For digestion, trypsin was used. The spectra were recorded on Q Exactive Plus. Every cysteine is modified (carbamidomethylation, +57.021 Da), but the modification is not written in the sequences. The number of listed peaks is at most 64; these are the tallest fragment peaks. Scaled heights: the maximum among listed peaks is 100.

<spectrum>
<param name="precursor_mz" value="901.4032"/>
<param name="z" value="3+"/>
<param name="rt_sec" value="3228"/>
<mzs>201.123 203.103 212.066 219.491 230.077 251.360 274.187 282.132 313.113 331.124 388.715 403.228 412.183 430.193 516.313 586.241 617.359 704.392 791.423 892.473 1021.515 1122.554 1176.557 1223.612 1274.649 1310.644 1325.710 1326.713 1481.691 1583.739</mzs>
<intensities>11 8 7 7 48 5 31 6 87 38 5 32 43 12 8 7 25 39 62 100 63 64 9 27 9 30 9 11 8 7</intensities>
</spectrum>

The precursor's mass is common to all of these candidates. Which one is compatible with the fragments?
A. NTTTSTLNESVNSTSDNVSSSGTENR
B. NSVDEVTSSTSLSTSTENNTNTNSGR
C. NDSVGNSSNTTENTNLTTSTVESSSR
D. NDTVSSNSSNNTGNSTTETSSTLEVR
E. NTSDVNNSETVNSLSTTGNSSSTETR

D, namely NDTVSSNSSNNTGNSTTETSSTLEVR.

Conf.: firm, 99%
What each peak is: y8 (892.47), b3-H2O (313.11), y10 (1122.55), y9 (1021.52), y7 (791.42), b2 (230.08), b4-H2O (412.18), y6 (704.39), b3 (331.12), y3 (403.23), y2 (274.19), y12 (1310.64), y11 (1223.61), y5 (617.36), b4 (430.19), int(TV) (201.12), y14 (1481.69), y4 (516.31), int(TT) (203.10), b2-H2O (212.07), b6-H2O (586.24)